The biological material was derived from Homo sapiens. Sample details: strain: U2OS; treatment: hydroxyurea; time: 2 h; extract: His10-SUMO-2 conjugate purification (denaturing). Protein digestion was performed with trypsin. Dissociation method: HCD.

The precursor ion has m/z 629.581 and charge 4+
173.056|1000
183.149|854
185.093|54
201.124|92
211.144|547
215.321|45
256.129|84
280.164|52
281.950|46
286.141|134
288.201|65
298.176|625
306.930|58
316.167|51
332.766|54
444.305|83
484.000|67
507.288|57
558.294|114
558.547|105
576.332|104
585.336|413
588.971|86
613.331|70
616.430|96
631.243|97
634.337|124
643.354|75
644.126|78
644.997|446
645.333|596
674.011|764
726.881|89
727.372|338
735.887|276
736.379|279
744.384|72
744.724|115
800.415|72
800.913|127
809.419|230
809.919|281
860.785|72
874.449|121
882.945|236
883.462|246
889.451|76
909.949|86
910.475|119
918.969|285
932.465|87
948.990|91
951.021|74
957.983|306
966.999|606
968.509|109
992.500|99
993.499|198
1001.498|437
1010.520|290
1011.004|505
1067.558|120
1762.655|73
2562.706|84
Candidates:
1. [+43.0058]-ELPLSPAFFGEDGIFRHDRLR (confidence 0.99)
Mods: carbamylation on the N-terminus; Chemical formula: C114H171N33O32; Monoisotopic mass: 2514.2768 Da; Precursor neutral mass: 2514.295 Da; Order not fixed by the main ion series: P3-L4, P6-A7, G10-D12, G13-D18, L20-R21
Peak identities: 288.201 = y2 | 444.305 = y3 | 585.336 = y9++ | 735.887 = y12++ | 809.419 = y13++ | 882.945 = y14++ | 588.971 = y14+++ | 966.999 = y16++ | 644.997 = y16+++ | 1010.520 = y17++ | 674.011 = y17+++ | 558.294 = y19++++ | 173.056 = b1 | 286.141 = b2 | 576.332 = y9-H2O++ | 634.337 = y10-NH3++ | 726.881 = y12-H2O++ | 727.372 = y12-NH3++ | 800.415 = y13-H2O++ | 800.913 = y13-NH3++ | 874.449 = y14-NH3++ | 909.949 = y15-NH3++ | 957.983 = y16-H2O++ | 1001.498 = y17-H2O++ | 183.149 = int LP-CO | 185.093 = int SP | 201.124 = int LS | 211.144 = int LP | 256.129 = int SPA | 280.164 = int PLS-H2O | 298.176 = int PLS | 316.167 = int PAF | 613.331 = int PLSPAF | 558.547 = y19++++ 13C | 645.333 = y16+++ 13C | 809.919 = y13++ 13C